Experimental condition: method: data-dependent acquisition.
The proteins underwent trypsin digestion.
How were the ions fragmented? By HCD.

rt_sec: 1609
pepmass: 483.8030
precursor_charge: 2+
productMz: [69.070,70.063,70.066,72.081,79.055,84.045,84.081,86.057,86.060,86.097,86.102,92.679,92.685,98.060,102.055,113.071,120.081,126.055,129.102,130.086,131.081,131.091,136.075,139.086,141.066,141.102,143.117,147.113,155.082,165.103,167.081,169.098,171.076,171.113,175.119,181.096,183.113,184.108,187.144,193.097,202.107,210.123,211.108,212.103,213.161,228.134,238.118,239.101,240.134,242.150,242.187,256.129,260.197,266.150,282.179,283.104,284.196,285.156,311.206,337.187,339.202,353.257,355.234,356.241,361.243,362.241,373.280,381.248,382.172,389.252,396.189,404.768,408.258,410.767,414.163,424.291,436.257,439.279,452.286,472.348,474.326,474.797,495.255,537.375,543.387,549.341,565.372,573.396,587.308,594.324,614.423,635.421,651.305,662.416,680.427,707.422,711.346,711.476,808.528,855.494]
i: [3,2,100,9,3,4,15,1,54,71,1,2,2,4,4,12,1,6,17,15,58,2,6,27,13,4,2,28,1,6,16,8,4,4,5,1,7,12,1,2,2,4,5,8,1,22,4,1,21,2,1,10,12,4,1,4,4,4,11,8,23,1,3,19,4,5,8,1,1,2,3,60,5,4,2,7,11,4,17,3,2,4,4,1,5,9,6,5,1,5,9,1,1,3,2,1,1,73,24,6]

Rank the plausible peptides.
  (+57.02)-TPPAAVLLK (90%)

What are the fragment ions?
70.07 (imm. P) | 72.08 (imm. V) | 84.08 (imm. K-NH3) | 86.10 (imm. L/I) | 129.10 (y1-H2O) | 130.09 (y1-NH3) | 131.08 (a1) | 131.09 (y1-NH3 isotope) | 141.10 (PA-CO internal) | 143.12 (AV-CO internal) | 147.11 (y1) | 169.10 (PA internal) | 171.11 (AV internal) | 213.16 (VL internal) | 228.13 (a2) | 238.12 (b2-H2O) | 240.13 (PAA internal) | 242.15 (AAV internal) | 242.19 (y2-H2O) | 256.13 (b2) | 260.20 (y2) | 266.15 (PPA internal) | 284.20 (AVL internal) | 337.19 (PPAA internal) | 339.20 (PAAV internal) | 355.23 (AAVL internal) | 356.24 (y7++) | 373.28 (y3) | 404.77 (y8++) | 436.26 (PPAAV internal) | 452.29 (PAAVL internal) | 472.35 (y4) | 474.80 (p-H2O++) | 495.26 (b5) | 543.39 (y5) | 549.34 (PPAAVL internal) | 565.37 (PAAVLL internal) | 594.32 (b6) | 614.42 (y6) | 711.48 (y7) | 808.53 (y8)

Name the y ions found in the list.
y1, y2, y3, y4, y5, y6, y7 and y8.

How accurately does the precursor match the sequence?
m/z (calc) = 483.8028; error = +0.5 ppm.